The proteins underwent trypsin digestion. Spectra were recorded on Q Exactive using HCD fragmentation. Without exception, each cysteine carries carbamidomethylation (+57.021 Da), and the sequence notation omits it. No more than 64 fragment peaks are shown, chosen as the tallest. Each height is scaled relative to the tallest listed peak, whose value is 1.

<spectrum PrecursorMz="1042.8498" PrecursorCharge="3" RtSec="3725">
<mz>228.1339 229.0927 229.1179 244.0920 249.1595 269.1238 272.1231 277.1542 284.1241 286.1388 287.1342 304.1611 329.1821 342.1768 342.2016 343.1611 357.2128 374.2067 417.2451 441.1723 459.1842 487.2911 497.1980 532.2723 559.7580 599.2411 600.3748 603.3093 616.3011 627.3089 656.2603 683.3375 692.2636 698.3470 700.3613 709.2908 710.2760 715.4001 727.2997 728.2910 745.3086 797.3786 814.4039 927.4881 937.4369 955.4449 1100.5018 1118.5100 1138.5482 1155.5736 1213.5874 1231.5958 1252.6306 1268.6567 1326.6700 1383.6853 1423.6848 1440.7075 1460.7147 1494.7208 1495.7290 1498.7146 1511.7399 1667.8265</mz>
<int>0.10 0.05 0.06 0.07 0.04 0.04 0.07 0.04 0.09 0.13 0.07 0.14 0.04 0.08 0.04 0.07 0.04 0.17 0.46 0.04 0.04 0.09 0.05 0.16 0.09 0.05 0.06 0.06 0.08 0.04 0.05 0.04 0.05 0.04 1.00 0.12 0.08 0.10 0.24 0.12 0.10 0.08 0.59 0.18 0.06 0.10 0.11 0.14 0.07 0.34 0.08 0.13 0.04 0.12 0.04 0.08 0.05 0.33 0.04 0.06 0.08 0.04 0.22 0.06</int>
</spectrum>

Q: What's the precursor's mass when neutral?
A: 3125.528 Da; that is (m/z − 1.00728) times 3.

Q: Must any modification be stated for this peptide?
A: Yes. Mods: deamidation on N5.

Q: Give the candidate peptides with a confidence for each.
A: GAGTN(deam)GNTAPLYIIDGVAGDINNLNPADIER (prob. 0.95)

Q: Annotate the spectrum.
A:
228.1339	internal-IN
229.0927	internal-NN
229.1179	internal-ID
244.0920	internal-AGD
249.1595	internal-LY-CO
269.1238	b4-H2O
272.1231	internal-DGV
277.1542	internal-LY
284.1241	internal-PAD
286.1388	internal-IDG
287.1342	b4
304.1611	y2
342.1768	internal-INN
342.2016	internal-IID
343.1611	internal-DIN
374.2067	internal-PLY
417.2451	y3
441.1723	b6-H2O
459.1842	b6
487.2911	internal-PLYI
532.2723	y4
600.3748	internal-PLYII
603.3093	y5
656.2603	b8-H2O
683.3375	y6-NH3
700.3613	y6
715.4001	internal-PLYIID
727.2997	b9-H2O
745.3086	b9
797.3786	y7-NH3
814.4039	y7
927.4881	y8
937.4369	b11-H2O
955.4449	b11
1100.5018	b12-H2O
1118.5100	b12
1138.5482	y10-NH3
1155.5736	y10
1213.5874	b13-H2O
1231.5958	b13
1268.6567	y11
1326.6700	b14-H2O
1383.6853	y12
1423.6848	y13-NH3
1440.7075	y13
1494.7208	y14-NH3
1495.7290	y14-NH3 M+1
1498.7146	b16-H2O
1511.7399	y14
1667.8265	y16

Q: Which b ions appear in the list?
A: b4, b6, b9, b11, b12 and b13.

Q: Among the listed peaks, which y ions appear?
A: y2, y3, y4, y5, y6, y7, y8, y10, y11, y12, y13, y14 and y16.

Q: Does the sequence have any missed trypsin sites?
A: None.

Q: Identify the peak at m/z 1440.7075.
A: Peak m/z 1440.7075 -> y13: the last 13 residues (GDINNLNPADIER), charge 1+.